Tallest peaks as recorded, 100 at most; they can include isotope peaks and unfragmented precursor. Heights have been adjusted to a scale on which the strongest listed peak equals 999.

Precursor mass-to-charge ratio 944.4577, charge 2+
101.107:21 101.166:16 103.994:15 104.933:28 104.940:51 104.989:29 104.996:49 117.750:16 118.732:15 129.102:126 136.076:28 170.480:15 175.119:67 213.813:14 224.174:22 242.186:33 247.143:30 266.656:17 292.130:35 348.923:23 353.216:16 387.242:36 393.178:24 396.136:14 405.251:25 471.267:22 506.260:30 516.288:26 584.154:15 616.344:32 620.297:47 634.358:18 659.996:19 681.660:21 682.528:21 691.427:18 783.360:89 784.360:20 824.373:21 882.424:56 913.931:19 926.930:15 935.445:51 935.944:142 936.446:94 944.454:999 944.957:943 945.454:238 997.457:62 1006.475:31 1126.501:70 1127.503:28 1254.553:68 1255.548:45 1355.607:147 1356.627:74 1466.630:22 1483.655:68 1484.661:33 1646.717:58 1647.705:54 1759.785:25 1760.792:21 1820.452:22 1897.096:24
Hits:
1) KLYQTQEDVYNTTER [firm, 99%]
Formula: C81H126N22O30
Monoisotopic mass: 1886.9010 Da
Backbone bonds with an ion: 12 of 14
Source protein: Xylulose kinase (AXG93_3545s1070, A0A176VX18)
Protein positions: 178-192
Protein's organism: Marchantia polymorpha
Order taken from the database: T12-E14
Assigned peaks: {"175.119": "y1", "506.260": "y4", "620.297": "y5", "783.360": "y6", "882.424": "y7", "997.457": "y8", "1126.501": "y9", "1254.553": "y10", "1355.607": "y11", "1483.655": "y12", "1646.717": "y13", "1759.785": "y14", "242.186": "b2", "405.251": "b3", "634.358": "b5", "1006.475": "b8", "1466.630": "y12-NH3", "224.174": "b2-H2O", "387.242": "b3-H2O", "516.288": "b4-NH3", "616.344": "b5-H2O", "101.107": "a1", "935.445": "prec-H2O++", "935.944": "prec-NH3++", "944.454": "prec++", "292.130": "int YQ", "393.178": "int YQT", "136.076": "imm. Y", "784.360": "y6 isotope", "936.446": "prec-NH3++ isotope", "944.957": "prec++ isotope", "945.454": "prec++ 2nd isotope", "1127.503": "y9 isotope", "1255.548": "y10 isotope", "1484.661": "y12 isotope", "1760.792": "y14 isotope"}

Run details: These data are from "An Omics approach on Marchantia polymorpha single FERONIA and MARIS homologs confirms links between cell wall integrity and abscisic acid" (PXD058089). Biological source: Marchantia polymorpha. Conditions of this sample: run type: fraction series; material: thallus with rhizoids; pooled conditions: Tak-1, Tak-2, Mpfer-1, Mpmri-1; extract: strong cation exchange fractionation; fraction: SCX fraction 8. Protease used: trypsin. Spectra from Q Exactive Plus, fragmentation method HCD.